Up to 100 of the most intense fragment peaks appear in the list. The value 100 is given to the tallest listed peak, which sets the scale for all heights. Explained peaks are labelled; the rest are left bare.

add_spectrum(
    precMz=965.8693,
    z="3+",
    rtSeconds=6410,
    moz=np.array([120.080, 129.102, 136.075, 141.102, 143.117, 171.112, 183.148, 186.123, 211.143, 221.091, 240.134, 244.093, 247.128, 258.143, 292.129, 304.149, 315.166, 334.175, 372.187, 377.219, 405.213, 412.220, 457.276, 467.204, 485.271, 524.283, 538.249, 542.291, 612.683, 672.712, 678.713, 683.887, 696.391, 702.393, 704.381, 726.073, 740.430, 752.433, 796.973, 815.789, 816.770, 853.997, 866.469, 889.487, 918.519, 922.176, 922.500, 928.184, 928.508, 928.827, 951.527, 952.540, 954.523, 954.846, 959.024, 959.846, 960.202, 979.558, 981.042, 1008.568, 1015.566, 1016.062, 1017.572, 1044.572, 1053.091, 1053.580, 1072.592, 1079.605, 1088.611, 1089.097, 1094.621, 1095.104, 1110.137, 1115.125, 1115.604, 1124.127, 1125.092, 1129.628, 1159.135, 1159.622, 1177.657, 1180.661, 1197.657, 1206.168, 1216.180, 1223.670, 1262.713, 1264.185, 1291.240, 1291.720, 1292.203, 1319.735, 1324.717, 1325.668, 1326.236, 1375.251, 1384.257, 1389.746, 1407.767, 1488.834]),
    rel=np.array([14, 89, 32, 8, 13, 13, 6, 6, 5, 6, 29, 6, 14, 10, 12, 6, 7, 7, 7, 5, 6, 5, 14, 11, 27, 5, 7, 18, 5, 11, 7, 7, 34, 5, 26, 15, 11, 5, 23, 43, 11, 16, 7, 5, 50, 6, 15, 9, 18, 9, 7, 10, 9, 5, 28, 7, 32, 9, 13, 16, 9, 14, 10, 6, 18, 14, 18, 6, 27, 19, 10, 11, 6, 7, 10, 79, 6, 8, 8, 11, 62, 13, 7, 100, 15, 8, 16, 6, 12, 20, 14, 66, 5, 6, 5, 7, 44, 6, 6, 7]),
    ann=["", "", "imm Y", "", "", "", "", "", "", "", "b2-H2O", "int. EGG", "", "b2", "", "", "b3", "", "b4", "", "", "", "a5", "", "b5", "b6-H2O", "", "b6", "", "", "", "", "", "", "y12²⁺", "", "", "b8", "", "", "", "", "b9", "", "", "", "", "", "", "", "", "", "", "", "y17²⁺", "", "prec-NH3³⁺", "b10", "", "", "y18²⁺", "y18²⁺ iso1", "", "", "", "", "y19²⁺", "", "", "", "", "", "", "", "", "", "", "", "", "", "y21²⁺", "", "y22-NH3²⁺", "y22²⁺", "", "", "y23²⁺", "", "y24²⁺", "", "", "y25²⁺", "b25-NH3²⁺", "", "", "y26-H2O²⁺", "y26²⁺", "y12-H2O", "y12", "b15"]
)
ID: KEGGLGPLNIPLLADVTRRLSEDYGVL, 0.90
Modifications: none; Molecular formula: C129H215N35O40; Error: -0.2 ppm; Share of listed intensity explained: 40%; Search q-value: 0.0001; Source protein: Peroxiredoxin-2 (PRDX2, P32119); Position in protein: 92-118; Organism: Homo sapiens; Measured neutral mass: 2894.586 Da

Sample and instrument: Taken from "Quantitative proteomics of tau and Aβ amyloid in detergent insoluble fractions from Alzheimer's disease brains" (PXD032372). The material is from Homo sapiens. Sample conditions: material: frontal cortex; clinical group: Alzheimer's disease. Digestion: Lys-N. For these measurements the instrument was Orbitrap Eclipse and fragmentation was done by HCD.